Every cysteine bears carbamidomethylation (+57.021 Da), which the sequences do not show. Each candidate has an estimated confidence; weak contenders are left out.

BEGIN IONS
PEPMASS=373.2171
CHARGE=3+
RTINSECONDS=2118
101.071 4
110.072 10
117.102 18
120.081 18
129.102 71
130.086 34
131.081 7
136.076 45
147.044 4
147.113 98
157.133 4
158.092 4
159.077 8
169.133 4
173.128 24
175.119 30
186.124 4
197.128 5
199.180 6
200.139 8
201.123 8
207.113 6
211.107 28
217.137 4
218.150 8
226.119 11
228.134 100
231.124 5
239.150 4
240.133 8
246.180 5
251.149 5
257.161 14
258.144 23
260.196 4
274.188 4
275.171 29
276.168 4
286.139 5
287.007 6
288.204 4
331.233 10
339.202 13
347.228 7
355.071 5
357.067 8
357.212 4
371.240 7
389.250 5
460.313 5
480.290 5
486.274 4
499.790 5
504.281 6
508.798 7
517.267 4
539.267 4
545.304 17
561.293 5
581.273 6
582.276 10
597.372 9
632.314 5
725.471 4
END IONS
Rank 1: TGSFKHLTVK (99%)
Elemental formula: C51H84N14O14
Monoisotopic mass: 1116.6291 Da
Precursor error: +0.3 ppm
Share of listed intensity explained: 35%
Bond coverage: 8 of 9
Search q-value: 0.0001
Marked peaks:
ion	m/z
y(1)	147.113
y(1)-H2O	129.102
y(1)-NH3	130.086
imm F	120.081
imm H	110.072
y(5)	597.372
b(2)	159.077
y(9)++	508.798
a(2)	131.081
y(3)	347.228
y(8)++	480.290
y(4)	460.313
y(2)	246.180
y(9)-H2O++	499.790
y(6)	725.471
b(9)++	486.274

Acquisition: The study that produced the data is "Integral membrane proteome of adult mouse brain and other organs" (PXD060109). Sample origin: Mus musculus. The sample: genotype: wild type; material: kidney; extract: integral membrane fraction (carbonate-extracted); time: adult. Digested with trypsin.